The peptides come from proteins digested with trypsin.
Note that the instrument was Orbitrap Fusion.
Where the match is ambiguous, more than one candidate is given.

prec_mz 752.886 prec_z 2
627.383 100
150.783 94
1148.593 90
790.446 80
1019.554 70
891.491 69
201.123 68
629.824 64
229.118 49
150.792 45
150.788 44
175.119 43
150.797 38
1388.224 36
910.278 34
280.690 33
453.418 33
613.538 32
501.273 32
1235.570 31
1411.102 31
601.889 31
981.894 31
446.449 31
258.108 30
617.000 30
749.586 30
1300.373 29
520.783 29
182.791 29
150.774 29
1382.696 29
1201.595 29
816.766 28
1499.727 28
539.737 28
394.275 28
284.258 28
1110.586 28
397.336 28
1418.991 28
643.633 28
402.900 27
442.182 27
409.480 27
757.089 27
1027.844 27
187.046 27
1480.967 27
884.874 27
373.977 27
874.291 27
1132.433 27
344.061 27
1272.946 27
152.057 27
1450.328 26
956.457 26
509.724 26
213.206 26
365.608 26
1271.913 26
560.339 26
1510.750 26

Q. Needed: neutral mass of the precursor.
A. 1503.757 Da, from (m/z − 1.00728) × 2.

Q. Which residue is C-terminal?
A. R, that is, arginine.

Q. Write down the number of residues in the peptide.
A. Number of residues: 12.

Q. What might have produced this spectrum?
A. DLQEQTYPEILR
How sure: confident, 99%

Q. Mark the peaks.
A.
y1 +R 175.119
y5 627.383
y6 +Y 790.446
y7 +T 891.491
y8 +Q 1019.554
y9 +E 1148.593
b2 +DL 229.118
y8-H2O^2 501.273
y10-H2O^2 629.824
a2 201.123

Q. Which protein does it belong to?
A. RNA helicase (CHLRE_03g182950v5, A0A2K3DXU4), residues 402 to 413.

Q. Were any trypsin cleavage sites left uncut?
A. It has none.

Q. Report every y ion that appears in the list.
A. y1, y5, y6, y7, y8 and y9.